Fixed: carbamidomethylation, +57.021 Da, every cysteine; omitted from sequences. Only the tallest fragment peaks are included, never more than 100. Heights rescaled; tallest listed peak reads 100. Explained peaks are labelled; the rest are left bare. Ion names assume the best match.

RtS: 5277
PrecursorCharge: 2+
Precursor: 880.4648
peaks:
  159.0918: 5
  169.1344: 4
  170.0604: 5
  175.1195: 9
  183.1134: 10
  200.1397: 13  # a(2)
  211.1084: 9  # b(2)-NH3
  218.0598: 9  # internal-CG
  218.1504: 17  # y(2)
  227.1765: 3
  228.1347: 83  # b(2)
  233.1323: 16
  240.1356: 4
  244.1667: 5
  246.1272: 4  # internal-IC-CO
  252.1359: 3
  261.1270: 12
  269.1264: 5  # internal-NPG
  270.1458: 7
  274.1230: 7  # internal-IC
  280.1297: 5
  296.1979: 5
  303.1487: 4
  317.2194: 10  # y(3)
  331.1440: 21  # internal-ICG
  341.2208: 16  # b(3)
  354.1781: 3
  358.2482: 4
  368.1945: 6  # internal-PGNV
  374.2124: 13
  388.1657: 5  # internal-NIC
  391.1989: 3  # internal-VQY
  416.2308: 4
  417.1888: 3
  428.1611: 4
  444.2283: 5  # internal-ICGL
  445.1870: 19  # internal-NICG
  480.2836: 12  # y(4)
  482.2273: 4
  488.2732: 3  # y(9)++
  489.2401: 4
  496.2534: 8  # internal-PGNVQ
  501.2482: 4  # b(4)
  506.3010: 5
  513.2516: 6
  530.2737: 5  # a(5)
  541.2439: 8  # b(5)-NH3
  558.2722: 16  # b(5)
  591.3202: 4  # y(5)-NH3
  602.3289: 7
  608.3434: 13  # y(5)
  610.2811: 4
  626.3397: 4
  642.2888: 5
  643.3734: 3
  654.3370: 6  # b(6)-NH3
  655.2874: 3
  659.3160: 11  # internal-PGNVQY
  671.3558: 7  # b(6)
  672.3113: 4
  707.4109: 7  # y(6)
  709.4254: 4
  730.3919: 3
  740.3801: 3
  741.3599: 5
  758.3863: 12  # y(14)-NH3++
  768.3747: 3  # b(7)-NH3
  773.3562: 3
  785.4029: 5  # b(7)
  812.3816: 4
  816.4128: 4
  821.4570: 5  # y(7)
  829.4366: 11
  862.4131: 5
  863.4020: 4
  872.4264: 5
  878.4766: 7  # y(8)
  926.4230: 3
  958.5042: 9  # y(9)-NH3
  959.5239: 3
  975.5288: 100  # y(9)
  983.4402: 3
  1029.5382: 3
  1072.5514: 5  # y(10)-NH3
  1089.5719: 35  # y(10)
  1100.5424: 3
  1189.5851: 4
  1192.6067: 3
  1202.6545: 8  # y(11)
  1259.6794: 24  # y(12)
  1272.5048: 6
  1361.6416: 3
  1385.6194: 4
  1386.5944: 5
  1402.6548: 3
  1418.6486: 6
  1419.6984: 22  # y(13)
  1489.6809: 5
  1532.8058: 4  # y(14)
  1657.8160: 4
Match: INICGLNPGNVQYVAK (prob. 99%)
Monoisotopic mass: 1758.9087 Da
Precursor mass error: +3.6 ppm
Residues whose order the peaks leave open: I1-N2, A15-K16

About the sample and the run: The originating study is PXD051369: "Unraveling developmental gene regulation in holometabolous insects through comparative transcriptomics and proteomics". Organism: Bombyx mori. Digestion was done with trypsin. Instrument = Orbitrap Exploris 480; fragmentation = HCD.